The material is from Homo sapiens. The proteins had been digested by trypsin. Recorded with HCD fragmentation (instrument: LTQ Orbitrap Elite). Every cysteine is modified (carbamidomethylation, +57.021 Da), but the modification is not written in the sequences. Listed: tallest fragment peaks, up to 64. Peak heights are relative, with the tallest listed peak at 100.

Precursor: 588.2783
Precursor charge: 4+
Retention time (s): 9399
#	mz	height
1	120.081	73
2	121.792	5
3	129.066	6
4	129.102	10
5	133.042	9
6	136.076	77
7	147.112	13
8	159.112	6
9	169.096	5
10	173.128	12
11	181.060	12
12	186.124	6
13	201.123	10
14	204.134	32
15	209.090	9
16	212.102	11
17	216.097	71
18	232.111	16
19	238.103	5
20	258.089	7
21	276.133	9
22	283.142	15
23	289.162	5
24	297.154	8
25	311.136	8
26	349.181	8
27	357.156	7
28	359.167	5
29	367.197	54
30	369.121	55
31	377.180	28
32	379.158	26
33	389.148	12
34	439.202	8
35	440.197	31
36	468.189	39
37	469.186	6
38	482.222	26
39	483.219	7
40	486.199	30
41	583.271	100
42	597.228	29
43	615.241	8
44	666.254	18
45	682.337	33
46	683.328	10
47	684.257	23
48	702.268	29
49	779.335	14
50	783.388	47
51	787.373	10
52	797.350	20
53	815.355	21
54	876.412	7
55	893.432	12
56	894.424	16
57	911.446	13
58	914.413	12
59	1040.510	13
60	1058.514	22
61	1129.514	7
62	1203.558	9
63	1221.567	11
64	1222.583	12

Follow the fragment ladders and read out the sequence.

A neutral mass of 2349.084 Da follows from the precursor at m/z 588.2783 with charge 4+.

With water plus a proton (19.018) as the starting point, the y ladder from the C-terminus reads:
y1 147.112: +128.094 = K
y2 204.134: +57.022 = G
y3 367.197: +163.063 = Y
y4 482.222: +115.025 = D
y5 583.271: +101.049 = T
y6 682.337: +99.066 = V
y7 783.388: +101.051 = T
y8 911.446: +128.058 = Q
y9 1058.514: +147.068 = F
y10 1221.567: +163.053 = Y
Delta mass, final y ion to intact peptide (MH+): 1128.52 = an unassigned stretch

b series, N-terminal residue first, counted from a proton (1.007):
b ion 486.199: +485.192 = an unassigned stretch
b ion 615.241: +129.042 = E
b ion 702.268: +87.027 = S
b ion 815.355: +113.087 = L/I
b ion 914.413: +99.058 = V
b ion 1129.514: +215.101 = a gap (could be N + T, or Q + S, in either order)

The steps fix <gap 485.192>ESLV<gap 215.101>YFQTVTDYGK, where a mass stands for residues that they leave open. L stands for leucine or isoleucine, which have the same mass.

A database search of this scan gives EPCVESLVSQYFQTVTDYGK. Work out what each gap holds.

Gap 485.192 -> EPC(cam)V (485.194)
Gap 215.101 -> SQ (215.091)
The peptide's calculated mass is 2349.083 Da.

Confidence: 99%
Peaks accounted for:
mz,ion
120.08,immonium F
129.10,y1-H2O
133.04,immonium C(cam)
136.08,immonium Y
147.11,y1
173.13,internal SL-CO
186.12,y2-H2O
201.12,internal SL
204.13,y2
209.09,b2-H2O
216.10,internal SQ
258.09,internal PC
276.13,internal FQ
283.14,internal YF-CO
311.14,internal YF
357.16,internal PCV
359.17,internal FQT-H2O
367.20,y3
369.12,b3-H2O
377.18,internal FQT
379.16,internal SQY
389.15,internal CVE
468.19,b4-H2O
482.22,y4
486.20,b4
583.27,y5
597.23,b5-H2O
615.24,b5
682.34,y6
684.26,b6-H2O
702.27,b6
783.39,y7
797.35,b7-H2O
815.36,b7
893.43,y8-H2O
894.42,y8-NH3
911.45,y8
914.41,b8
1040.51,y9-H2O
1058.51,y9
1129.51,b10
1203.56,y10-H2O
1221.57,y10